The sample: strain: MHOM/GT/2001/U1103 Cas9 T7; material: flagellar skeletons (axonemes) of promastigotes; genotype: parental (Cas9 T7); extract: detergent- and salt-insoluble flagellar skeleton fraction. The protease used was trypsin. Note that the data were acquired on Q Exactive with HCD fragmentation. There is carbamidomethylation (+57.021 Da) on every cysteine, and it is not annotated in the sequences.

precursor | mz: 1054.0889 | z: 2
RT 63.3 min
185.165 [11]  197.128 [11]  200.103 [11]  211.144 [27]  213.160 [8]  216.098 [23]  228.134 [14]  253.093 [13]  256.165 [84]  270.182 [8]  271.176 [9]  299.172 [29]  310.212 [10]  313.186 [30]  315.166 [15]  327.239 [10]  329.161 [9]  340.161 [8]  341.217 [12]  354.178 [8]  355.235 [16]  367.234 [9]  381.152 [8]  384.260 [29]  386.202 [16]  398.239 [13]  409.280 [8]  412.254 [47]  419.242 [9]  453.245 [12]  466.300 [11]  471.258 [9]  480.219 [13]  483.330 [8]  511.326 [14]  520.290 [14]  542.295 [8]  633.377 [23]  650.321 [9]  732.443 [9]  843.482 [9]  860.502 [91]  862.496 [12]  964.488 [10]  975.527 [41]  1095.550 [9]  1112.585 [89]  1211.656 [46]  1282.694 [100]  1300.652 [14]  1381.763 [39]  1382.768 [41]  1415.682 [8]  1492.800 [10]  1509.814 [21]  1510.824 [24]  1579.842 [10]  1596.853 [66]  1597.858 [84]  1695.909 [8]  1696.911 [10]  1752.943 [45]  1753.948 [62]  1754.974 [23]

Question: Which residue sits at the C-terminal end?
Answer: Arginine (R).

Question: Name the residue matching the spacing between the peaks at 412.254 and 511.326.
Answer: They sit 99.072 apart, and that matches valine (V) (residue mass 99.068).

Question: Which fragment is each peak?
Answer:
185.165 → internal LV-CO
213.160 → internal LV
216.098 → internal SQ
228.134 → internal QV
253.093 → internal HD
256.165 → b3
270.182 → internal LVG
271.176 → y2-NH3
299.172 → internal QVA
315.166 → internal VSQ
327.239 → a4
341.217 → internal QVL
355.235 → b4
381.152 → internal HDQ
384.260 → a5
386.202 → internal SQVA
398.239 → internal QVAV
412.254 → b5
419.242 → y3
480.219 → internal VHDQ
483.330 → a6
511.326 → b6
520.290 → y4
633.377 → y5
732.443 → y6
843.482 → y7-NH3
860.502 → y7
975.527 → y8
1095.550 → y9-NH3
1112.585 → y9
1211.656 → y10
1282.694 → y11
1381.763 → y12
1382.768 → y12 13C
1492.800 → y13-NH3
1509.814 → y13
1510.824 → y13 13C
1596.853 → y14
1597.858 → y14 13C
1695.909 → y15
1696.911 → y15 13C
1752.943 → y16
1753.948 → y16 13C

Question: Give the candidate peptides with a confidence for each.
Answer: AALVGVSQVAVHDQVLTMLR [0.99]